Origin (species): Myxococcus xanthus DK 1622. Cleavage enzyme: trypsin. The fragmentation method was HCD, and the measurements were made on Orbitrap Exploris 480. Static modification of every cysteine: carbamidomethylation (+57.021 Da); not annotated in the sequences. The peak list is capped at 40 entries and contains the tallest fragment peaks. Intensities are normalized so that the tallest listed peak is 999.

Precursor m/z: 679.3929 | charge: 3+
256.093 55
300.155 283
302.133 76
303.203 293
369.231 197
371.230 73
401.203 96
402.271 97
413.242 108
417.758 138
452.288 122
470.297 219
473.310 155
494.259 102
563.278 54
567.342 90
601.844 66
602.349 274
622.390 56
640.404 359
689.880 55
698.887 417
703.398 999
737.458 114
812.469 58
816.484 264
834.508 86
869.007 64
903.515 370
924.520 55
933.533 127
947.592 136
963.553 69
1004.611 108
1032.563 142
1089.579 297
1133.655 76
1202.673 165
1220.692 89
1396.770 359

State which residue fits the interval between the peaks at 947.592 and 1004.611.
Gap of 57.019 observed, consistent with residue mass 57.021 for glycine (G).

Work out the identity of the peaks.
y3 +VGK: 303.20
y4 +V: 402.27
y5 +A: 473.31
y6 +E: 602.35
y7 +T: 703.40
y8 +I: 816.48
y9 +S: 903.52
y10 +E: 1032.56
y11 +G: 1089.58
y12 +L: 1202.67
y14 +PP: 1396.77
y14++: 698.89
y16++ +KV: 812.47
y17++ +I: 869.01
y18++ +E: 933.53
b3 +AVE: 300.16
b4 +I: 413.24
b6 +KV: 640.40
b7 +P: 737.46
b7++: 369.23
b8 +P: 834.51
b8++: 417.76
b9 +L: 947.59
b10 +G: 1004.61
b11 +E: 1133.66
b12 +S: 1220.69
y14-H2O++: 689.88
y18-H2O++: 924.52
b6-H2O: 622.39
int TEA: 302.13
int EIK: 371.23
int TEAV: 401.20
int VEIK: 470.30
int PPLGE: 494.26

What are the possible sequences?
AVEIKVPPLGESITEAVVGK
Certainty: 0.99

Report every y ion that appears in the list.
y3, y4, y5, y6, y7, y8, y9, y10, y11, y12, y14, y16, y17 and y18.

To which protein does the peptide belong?
Dihydrolipoyllysine-residue succinyltransferase component of 2-oxoglutarate dehydrogenase complex (sucB, Q1CZK2), residues 2 to 21.

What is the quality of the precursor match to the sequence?
Taking 679.3928 as the calculated m/z, the error equals +0.2 ppm.